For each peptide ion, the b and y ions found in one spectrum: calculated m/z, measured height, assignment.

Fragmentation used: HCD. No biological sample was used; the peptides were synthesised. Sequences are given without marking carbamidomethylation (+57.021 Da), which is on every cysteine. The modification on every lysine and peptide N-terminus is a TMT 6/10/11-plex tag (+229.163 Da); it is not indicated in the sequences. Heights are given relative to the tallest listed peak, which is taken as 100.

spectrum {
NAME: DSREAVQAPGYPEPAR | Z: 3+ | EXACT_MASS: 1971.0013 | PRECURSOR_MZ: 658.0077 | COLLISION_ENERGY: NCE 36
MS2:
172.108; 2 <y3^2>
175.119; 47 <y1>
246.156; 2 <y2>
285.156; 6 <y5^2>
294.669; 8 <b3^2>
343.209; 76 <y3>
345.197; 31 <b1>
359.190; 10 <b4^2>
366.687; 2 <y6^2>
394.709; 12 <b5^2>
395.198; 4 <y7^2>
432.229; 2 <b2>
443.725; 16 <y8^2>
444.243; 15 <b6^2>
472.251; 3 <y4>
479.243; 2 <y9^2>
508.272; 78 <b7^2>
543.791; 45 <b8^2>
569.304; 58 <y5>
588.330; 1 <b3>
592.317; 8 <b9^2>
620.828; 49 <b10^2>
702.359; 61 <b11^2>
717.373; 2 <b4>
732.367; 9 <y6>
750.886; 7 <b12^2>
770.897; 2 <y14^2>
788.410; 4 <b5>
789.389; 26 <y7>
814.413; 65 <y15^2>
815.407; 68 <b13^2>
863.934; 3 <b14^2>
886.442; 100 <y8>
899.452; 10 <b15^2>
957.479; 27 <y9>
1015.537; 13 <b7>
1085.537; 14 <y10>
1086.574; 24 <b8>
1184.606; 5 <y11>
1240.648; 7 <b10>
1255.643; 6 <y12>
1384.686; 4 <y13>
1403.712; 8 <b11>
1629.807; 1 <b13>
}

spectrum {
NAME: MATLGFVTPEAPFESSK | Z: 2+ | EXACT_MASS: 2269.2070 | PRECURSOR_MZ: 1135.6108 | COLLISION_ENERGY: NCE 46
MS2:
361.211; 78 <b1>
376.276; 20 <y1>
432.248; 87 <b2>
463.308; 18 <y2>
533.295; 89 <b3>
550.340; 28 <y3>
646.380; 39 <b4>
679.382; 12 <y4>
703.401; 100 <b5>
826.451; 5 <y5>
850.469; 51 <b6>
923.504; 24 <y6>
949.538; 11 <b7>
994.541; 9 <y7>
1050.586; 5 <b8>
1220.636; 5 <y9>
}

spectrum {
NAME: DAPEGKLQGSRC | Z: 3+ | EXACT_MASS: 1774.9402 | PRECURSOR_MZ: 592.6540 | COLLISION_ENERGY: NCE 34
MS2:
179.048; 10 <y1>
345.197; 27 <b1>
416.234; 17 <b2>
479.203; 7 <y4>
528.808; 20 <b6^2>
539.305; 100 <y7^2>
567.816; 27 <y8^2>
585.350; 20 <b7^2>
607.262; 3 <y5>
642.330; 10 <b4>
649.379; 20 <b8^2>
677.890; 7 <b9^2>
680.864; 20 <y10^2>
716.382; 40 <y11^2>
721.406; 10 <b10^2>
}

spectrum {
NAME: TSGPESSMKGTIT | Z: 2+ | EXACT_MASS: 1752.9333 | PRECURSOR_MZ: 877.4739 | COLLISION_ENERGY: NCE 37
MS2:
331.218; 47 <b1>
418.250; 31 <b2>
475.271; 29 <b3>
572.324; 2 <b4>
682.368; 44 <b9^2>
701.367; 30 <b5>
710.879; 35 <b10^2>
748.477; 18 <y5>
761.403; 100 <b11^2>
788.399; 13 <b6>
817.945; 70 <b12^2>
875.431; 16 <b7>
879.517; 13 <y6>
966.549; 13 <y7>
1006.471; 11 <b8>
1053.581; 16 <y8>
1279.677; 10 <y10>
1336.698; 10 <y11>
1423.730; 12 <y12>
}